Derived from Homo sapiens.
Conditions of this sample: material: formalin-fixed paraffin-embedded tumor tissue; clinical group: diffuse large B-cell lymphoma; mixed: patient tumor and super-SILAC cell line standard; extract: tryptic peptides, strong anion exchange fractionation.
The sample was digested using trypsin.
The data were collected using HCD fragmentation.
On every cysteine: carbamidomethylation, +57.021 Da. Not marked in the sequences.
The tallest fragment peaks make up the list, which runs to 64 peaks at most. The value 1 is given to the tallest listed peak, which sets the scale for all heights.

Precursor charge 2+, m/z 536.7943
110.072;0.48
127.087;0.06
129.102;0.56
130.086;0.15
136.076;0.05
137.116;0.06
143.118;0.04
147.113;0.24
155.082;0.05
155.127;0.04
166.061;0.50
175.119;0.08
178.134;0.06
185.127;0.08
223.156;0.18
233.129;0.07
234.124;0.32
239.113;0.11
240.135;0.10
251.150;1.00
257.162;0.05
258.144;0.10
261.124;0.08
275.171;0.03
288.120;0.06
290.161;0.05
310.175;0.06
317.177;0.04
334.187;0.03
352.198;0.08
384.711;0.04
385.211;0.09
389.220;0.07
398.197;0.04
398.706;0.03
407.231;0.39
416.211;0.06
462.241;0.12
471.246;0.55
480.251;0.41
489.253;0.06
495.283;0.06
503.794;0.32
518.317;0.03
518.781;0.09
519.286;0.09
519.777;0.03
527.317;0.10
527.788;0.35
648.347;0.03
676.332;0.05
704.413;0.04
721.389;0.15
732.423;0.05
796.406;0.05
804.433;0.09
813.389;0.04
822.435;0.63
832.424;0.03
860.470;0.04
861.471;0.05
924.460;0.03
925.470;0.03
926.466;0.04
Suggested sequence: not identified
Neutral mass: 1071.574 Da